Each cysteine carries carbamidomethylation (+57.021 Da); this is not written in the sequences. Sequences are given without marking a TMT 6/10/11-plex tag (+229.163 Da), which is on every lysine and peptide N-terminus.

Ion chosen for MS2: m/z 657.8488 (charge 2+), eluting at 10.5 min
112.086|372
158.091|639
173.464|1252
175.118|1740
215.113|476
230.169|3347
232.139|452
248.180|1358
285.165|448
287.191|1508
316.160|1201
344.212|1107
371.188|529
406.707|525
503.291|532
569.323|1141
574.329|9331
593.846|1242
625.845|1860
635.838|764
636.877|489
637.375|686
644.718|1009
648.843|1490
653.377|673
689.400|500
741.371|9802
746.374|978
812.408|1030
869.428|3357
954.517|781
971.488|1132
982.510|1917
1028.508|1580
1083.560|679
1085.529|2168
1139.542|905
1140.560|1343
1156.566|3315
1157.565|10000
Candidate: GGPQGDAGLTGR [0.99]
Precursor error: -4.6 ppm | Share of listed intensity explained: 61% | Cleavages seen: 9 of 11 | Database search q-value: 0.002 | Protein: S-adenosylmethionine synthase (CTHT_0009260, G0S098) | Protein positions: 256-267 | Species: Chaetomium thermophilum | Observed mass: 1313.683 Da | Stretches of unproven order: P3-Q4, G5-D6
Explained peaks:
175.118,y1
232.139,y2
503.291,y5
574.329,y6
746.374,y8
971.488,y10
1028.508,y11
287.191,b1
344.212,b2
569.323,b4
741.371,b6
812.408,b7
869.428,b8
982.510,b9
1083.560,b10
158.091,y1-NH3
215.113,y2-NH3
316.160,y3-NH3
954.517,a9
648.843,prec-H2O(2+)
112.086,R-NH3 immonium
230.169,cleaved tag

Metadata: The material is from Thermochaetoides thermophila. Recorded for this sample: strain: CGMCC 3.17990; material: mycelium; medium: CCM medium; time: 3 days growth; temperature: 30, 50 and 55 °C mixed in one TMT set; fraction: 12. Peptides were generated by digestion with trypsin. Instrument used: Q Exactive Plus. Fragmentation used: HCD.